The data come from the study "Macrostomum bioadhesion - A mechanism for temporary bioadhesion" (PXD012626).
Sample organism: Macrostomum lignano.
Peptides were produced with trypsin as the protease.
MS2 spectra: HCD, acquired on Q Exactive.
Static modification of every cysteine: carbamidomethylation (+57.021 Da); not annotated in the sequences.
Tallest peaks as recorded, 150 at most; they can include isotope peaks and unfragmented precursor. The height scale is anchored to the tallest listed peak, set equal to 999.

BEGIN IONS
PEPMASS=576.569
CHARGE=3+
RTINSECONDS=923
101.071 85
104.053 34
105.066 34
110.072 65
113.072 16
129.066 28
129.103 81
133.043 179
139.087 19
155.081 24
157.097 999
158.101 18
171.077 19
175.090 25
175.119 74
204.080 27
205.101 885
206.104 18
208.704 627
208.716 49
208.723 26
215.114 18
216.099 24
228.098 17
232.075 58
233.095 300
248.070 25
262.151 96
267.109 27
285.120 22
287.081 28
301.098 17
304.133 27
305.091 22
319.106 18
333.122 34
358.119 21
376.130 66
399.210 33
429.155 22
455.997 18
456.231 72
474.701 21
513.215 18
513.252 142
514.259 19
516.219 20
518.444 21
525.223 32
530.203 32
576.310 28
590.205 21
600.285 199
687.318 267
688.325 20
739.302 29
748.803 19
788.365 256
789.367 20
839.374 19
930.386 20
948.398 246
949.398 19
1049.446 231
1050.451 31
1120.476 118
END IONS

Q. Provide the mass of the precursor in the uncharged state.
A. It is 1726.685 Da, since (m/z − 1.00728) × 3 gives that value.

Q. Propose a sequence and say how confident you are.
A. TMAGSCATCTSSGGHSR, probability 0.99

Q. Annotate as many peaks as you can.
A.
y1	175.12
y2	262.15
y3	399.21
y4	456.23
y5	513.25
y6	600.29
y7	687.32
y8	788.37
y9	948.40
y9^2	474.70
y10	1049.45
y10^2	525.22
y11	1120.48
b2	233.10
b3	304.13
y9-H2O	930.39
y10-H2O^2	516.22
y15-H2O^2	739.30
b6-H2O	590.21
a2	205.10
int AG-CO	101.07
int AG	129.07
int CA-CO	204.08
int AGS	216.10
int CA	232.08
int SC	248.07
int GSC-H2O	287.08
int SCA-H2O	301.10
int GSC	305.09
int SCA	319.11
int CAT	333.12
int AGSC	376.13
imm(M)	104.05
imm(H)	110.07
imm(C(cam))	133.04
a2 M+1	206.10
y5 M+1	514.26
y7 M+1	688.33
y8 M+1	789.37
y9 M+1	949.40
y10 M+1	1050.45

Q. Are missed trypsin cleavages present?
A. None present.

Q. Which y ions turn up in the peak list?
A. y1, y2, y3, y4, y5, y6, y7, y8, y9, y10 and y11.

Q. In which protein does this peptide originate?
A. Uncharacterized protein (BOX15_Mlig025292g1, A0A267EGT8), residues 119 to 135; it is shared, with other genes numbering 2.